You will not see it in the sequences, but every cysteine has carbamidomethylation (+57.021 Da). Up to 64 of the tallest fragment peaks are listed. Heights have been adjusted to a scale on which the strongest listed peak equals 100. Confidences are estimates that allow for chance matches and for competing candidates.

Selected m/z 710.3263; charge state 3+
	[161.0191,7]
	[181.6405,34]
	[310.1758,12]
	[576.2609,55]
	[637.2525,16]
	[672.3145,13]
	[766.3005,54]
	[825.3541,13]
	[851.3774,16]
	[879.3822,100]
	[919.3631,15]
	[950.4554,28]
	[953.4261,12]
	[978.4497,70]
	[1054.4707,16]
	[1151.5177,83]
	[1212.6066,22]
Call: SRYDDELVPTQQEEEYK [99%]
Precursor mass error: -1.2 ppm | Matched intensity: 81% | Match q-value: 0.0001 | Protein's organism: Saccharomyces cerevisiae | Precursor neutral mass: 2127.957 Da
Identified fragments:
310.1758 → y2
576.2609 → y9^2
637.2525 → b5
766.3005 → b6
825.3541 → y6
879.3822 → b7
950.4554 → a8
953.4261 → y7
978.4497 → b8
1054.4707 → y8
1151.5177 → y9

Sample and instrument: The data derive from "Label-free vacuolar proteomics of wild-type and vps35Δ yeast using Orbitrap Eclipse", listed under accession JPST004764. The sample material stems from Saccharomyces cerevisiae. Sample details: strain: BY4741; material: isolated vacuoles; genotype: vps35 deletion; time: stationary phase. The proteins had been digested by trypsin. How were the spectra acquired? On Orbitrap Eclipse, using HCD.